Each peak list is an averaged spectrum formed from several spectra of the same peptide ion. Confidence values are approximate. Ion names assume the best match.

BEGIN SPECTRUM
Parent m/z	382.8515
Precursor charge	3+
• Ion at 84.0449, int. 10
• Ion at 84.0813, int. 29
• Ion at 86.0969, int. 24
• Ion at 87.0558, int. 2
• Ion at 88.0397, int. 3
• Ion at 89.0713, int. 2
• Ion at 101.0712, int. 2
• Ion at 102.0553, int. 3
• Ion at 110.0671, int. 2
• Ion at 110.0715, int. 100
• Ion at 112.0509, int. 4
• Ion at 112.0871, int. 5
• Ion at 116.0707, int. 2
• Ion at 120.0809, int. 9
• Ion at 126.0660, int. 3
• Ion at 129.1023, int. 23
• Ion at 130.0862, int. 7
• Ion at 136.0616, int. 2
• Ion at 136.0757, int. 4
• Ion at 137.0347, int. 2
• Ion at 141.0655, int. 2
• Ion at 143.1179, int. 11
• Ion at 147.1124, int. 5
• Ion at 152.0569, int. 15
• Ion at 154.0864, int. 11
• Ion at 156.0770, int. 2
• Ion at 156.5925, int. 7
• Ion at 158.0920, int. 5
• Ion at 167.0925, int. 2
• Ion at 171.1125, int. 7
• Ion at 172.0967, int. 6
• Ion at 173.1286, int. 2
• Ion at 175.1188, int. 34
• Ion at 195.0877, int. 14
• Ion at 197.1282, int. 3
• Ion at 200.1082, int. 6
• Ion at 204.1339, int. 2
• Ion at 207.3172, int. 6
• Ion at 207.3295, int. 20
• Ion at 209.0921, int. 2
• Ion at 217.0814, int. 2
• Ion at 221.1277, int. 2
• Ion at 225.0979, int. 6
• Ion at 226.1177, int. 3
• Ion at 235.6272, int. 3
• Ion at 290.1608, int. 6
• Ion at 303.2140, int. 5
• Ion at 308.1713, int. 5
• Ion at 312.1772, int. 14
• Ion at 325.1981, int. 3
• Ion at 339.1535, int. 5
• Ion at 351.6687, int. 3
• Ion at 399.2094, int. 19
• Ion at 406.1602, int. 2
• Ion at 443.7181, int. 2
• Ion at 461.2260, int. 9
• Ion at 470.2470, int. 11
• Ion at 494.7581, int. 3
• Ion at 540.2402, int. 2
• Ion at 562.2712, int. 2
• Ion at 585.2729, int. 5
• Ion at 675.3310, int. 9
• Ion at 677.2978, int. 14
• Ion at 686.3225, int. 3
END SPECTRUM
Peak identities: [(175.12, "y1 +R"), (312.18, "y2 +H"), (156.59, "y2++"), (399.21, "y3 +S"), (200.11, "y3++"), (470.25, "y4 +A"), (235.63, "y4++"), (585.27, "y5 +D"), (686.32, "y6 +T"), (195.09, "b2 +HG"), (308.17, "b3 +L"), (461.23, "b4 +H[Oxidation]"), (562.27, "b5 +T"), (677.30, "b6 +D"), (339.15, "b6++"), (158.09, "y1-NH3"), (290.16, "b3-H2O"), (167.09, "a2"), (143.12, "int(GL-CO)"), (171.11, "int(GL)"), (217.08, "int(TD)"), (225.10, "int(SH)"), (86.10, "imm(L/I)"), (88.04, "imm(D)"), (110.07, "imm(H)"), (112.09, "imm(R-NH3)")]
Top hit: HGLH[Oxidation]TDASHR (0.99)
PTMs: oxidation on H4; Chemical formula: C46H71N19O16; Monoisotopic mass: 1145.5326 Da; Share of listed intensity explained: 60%; Cleavages seen: 8 of 9; From protein: Phenylalanine--tRNA ligase beta subunit (pheT, P07395); Protein's organism: Escherichia coli

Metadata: The specimen is from Escherichia coli. Acquired with HCD fragmentation.